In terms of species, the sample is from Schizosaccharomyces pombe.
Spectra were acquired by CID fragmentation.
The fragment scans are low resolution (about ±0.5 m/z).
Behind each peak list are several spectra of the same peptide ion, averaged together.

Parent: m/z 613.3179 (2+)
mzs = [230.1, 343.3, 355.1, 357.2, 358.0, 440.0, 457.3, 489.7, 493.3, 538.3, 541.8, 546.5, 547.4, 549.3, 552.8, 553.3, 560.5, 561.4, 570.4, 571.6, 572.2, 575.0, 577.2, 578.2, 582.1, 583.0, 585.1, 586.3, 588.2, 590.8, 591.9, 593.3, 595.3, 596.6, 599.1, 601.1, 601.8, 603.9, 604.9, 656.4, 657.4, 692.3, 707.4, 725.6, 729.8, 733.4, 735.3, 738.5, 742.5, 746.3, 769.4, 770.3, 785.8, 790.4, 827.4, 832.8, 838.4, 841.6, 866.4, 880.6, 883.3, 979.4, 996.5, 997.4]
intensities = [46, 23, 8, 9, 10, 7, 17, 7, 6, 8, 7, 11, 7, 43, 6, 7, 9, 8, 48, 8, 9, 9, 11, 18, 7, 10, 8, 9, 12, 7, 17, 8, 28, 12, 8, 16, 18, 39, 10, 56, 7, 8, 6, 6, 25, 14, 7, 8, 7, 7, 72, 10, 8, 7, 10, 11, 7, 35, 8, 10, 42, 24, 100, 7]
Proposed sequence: VVM(+15.99)FYLNLPN
Estimated confidence: 99%
Elemental formula: C58H88N12O15S
Monoisotopic mass: 1224.6213 Da
Organism: Schizosaccharomyces pombe
Residues whose order the peaks leave open: V1-M3, P9-N10
Annotation:
| m/z | ion |
|---|---|
| 230.1 | y2 |
| 343.3 | y3 |
| 457.3 | y4 |
| 493.3 | b4 |
| 553.3 | y5-NH3 |
| 570.4 | y5 |
| 571.6 | y5 isotope |
| 603.9 | precursor-H2O^2+ |
| 656.4 | b5 |
| 657.4 | b5 isotope |
| 733.4 | y6 |
| 769.4 | b6 |
| 770.3 | b6 isotope |
| 866.4 | b7-NH3 |
| 880.6 | y7 |
| 883.3 | b7 |
| 996.5 | b8 |
| 997.4 | b8 isotope |